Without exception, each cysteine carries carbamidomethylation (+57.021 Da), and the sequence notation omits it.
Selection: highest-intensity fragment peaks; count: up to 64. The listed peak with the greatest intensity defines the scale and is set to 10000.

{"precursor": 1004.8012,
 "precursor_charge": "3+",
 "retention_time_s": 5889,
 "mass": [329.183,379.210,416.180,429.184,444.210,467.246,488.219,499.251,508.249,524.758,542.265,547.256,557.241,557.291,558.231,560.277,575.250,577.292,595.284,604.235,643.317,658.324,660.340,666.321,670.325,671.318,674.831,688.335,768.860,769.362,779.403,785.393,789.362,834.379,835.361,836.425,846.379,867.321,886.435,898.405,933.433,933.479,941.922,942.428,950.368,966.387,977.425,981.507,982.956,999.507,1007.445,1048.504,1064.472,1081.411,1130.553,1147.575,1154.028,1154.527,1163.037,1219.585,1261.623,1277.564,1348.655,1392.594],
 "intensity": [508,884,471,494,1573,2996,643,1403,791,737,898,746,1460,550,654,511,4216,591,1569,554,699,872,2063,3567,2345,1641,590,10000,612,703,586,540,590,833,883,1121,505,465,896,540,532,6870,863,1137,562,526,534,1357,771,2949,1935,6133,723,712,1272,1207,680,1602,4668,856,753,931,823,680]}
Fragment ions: nothing assigned
Best candidate: no peptide assigned
Precursor neutral mass: 3011.382 Da

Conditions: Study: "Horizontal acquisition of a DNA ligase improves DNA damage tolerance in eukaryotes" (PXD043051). The sample was obtained from Adineta vaga. Sample conditions: material: whole animal soluble protein extract. Protease for the digest: trypsin. The instrument was timsTOF Pro.